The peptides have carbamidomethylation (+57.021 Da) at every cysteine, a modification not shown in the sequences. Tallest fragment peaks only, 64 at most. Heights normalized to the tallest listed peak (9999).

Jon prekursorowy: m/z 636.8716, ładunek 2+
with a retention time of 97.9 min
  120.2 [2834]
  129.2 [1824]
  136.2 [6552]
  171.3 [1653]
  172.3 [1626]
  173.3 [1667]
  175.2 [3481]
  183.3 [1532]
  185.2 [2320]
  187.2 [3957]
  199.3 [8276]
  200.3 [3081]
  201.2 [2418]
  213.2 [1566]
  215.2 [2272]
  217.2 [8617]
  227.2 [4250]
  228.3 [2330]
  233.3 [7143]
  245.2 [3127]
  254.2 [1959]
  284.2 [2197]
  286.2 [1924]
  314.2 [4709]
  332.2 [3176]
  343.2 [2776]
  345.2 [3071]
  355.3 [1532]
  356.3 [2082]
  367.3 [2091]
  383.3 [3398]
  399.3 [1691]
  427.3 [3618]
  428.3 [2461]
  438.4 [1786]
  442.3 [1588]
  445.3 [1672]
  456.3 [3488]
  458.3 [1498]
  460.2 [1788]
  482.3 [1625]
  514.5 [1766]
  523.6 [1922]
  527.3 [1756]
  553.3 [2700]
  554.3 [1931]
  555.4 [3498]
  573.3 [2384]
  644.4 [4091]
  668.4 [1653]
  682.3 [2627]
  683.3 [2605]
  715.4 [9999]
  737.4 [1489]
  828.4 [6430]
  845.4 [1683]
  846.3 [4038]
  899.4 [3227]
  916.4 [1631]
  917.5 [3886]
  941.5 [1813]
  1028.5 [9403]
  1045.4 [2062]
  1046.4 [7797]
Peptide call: MISLIAALAVDR (prob. 0.99)
Modified residues: none
Chemical formula: C56H101N15O16S
Theoretical neutral mass: 1271.7271 Da
Matched intensity: 36%
Observed mass: 1271.729 Da
Order not shown by the fragments: M1-I2, A9-D11
Assigned peaks: 175.2 y1, 217.2 a2, 227.2 b2-H2O, 245.2 b2, 314.2 b3-H2O, 332.2 b3, 427.3 b4-H2O, 442.3 y4-H2O, 445.3 b4, 460.2 y4, 573.3 y5, 644.4 y6, 682.3 b7-H2O, 715.4 y7, 828.4 y8, 941.5 y9, 1028.5 y10

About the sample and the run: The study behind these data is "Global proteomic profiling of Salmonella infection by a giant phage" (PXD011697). Sample: Salmonella phage SPN3US. Conditions of this sample: material: cells; medium: M9CA medium with glucose. Enzymatic digestion was performed using trypsin. The instrument used was Orbitrap Fusion Lumos. Fragment m/z values are accurate only to about 0.5.